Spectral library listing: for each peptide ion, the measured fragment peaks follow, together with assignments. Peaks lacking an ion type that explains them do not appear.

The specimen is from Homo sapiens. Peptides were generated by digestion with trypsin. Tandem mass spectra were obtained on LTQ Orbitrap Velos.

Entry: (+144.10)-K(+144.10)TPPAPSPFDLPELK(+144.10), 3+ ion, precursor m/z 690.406
peak(120.081, 21)(Imm-F)  peak(157.097, 5)(internal PS-CO)  peak(167.082, 5)(internal PS-H2O)  peak(185.092, 7)(internal PS)  peak(217.133, 11)(internal PF-CO)  peak(227.102, 8)(internal PE)  peak(245.129, 6)(internal PF)  peak(291.215, 55)(y1)
peak(315.701, 14)(y4 2+)  peak(360.156, 34)(internal PFD)  peak(392.252, 29)(b5 2+)  peak(404.299, 39)(y2)  peak(417.307, 6)(b1)  peak(440.778, 5)(b6 2+)  peak(450.236, 6)(internal PPAPS)  peak(473.239, 8)(internal PFDL)
peak(475.290, 17)(b7-H2O 2+)  peak(484.295, 14)(b7 2+)  peak(500.345, 7)(b2-H2O)  peak(515.332, 5)(y3-H2O)  peak(518.355, 15)(b2)  peak(544.240, 11)(internal PSPFD)  peak(551.816, 6)(y8 2+)  peak(630.395, 100)(y4)
peak(663.870, 19)(b10 2+)  peak(743.479, 16)(y5)  peak(755.505, 10)(a5)  peak(783.499, 43)(b5)  peak(858.506, 10)(y6)  peak(949.574, 6)(b7-H2O)  peak(1102.629, 5)(y8)
Match probability: 0.99